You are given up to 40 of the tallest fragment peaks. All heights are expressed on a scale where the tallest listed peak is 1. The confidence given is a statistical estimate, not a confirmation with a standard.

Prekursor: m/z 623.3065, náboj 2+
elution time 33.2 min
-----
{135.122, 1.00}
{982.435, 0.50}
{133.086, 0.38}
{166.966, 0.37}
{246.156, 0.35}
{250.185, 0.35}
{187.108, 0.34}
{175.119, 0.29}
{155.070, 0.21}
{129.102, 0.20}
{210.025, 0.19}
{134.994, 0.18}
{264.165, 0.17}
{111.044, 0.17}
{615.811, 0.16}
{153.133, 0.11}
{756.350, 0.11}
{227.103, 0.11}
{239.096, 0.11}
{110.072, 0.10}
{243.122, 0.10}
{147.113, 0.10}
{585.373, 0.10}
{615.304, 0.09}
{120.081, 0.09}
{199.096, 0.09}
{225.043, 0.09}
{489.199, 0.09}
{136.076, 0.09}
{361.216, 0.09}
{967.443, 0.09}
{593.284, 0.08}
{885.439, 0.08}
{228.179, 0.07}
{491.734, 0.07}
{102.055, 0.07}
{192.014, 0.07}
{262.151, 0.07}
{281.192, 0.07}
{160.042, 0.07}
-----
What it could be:
- K[Label:13C(6)]EPEFDDEPK[Label:13C(6)]: 0.99
Elemental formula: C42[13C]12H80N12O21; Calculated monoisotopic mass: 1244.5964 Da; Error: +1.7 ppm; Explained intensity: 34%; Taxon: Mus musculus; Neutral mass: 1244.598 Da; Stretches of unproven order: K1-E2, F5-E8
Explained peaks: E immonium (102.055); F immonium (120.081); y1-H2O+ (135.122); y1+ (153.133); b2-H2O+ (246.156); y2+ (250.185); b2+ (264.165); b3+ (361.216); PEFD internal (489.199); y6+ (756.350)

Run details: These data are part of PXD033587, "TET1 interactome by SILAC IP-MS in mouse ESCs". Organism: Mus musculus. Recorded for this sample: material: embryonic stem cells; silac mix: Tet1 FLAG IP (light) vs empty vector IP (heavy). The peptides come from proteins digested with trypsin. Fragment spectra were generated by HCD and measured on LTQ Orbitrap Velos.